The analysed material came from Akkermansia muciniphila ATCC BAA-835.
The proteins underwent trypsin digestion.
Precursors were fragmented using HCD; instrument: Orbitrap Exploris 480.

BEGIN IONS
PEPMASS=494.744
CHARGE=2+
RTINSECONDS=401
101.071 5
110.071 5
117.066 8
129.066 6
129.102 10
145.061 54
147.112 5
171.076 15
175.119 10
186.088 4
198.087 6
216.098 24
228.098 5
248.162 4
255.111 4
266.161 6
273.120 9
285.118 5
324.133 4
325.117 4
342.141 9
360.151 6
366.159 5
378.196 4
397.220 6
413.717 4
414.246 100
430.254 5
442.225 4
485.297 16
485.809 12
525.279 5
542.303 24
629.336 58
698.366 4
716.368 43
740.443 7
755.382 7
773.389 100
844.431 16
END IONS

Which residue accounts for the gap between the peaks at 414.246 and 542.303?
The spacing of 128.057 matches glutamine (Q), whose residue mass is 128.059.

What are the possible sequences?
SGAGSSQPAAR [secure, 99%]

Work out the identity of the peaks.
y1 = 175.119, y4 = 414.246, y5 = 542.303, y6 = 629.336, y7 = 716.368, y8 = 773.389, y9 = 844.431, b2 = 145.061, b3 = 216.098, b4 = 273.120, b5 = 360.151, y4-NH3 = 397.220, y5-NH3 = 525.279, y8-H2O = 755.382, y8-H2O^2 = 378.196, y10-H2O^2 = 442.225, b3-H2O = 198.087, b4-H2O = 255.111, b5-H2O = 342.141, a2 = 117.066, internal GA = 129.066, internal GAG = 186.088, Imm-Q = 101.071

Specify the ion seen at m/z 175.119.
It is y1 at m/z 175.119: the last residue (R), charge 1+.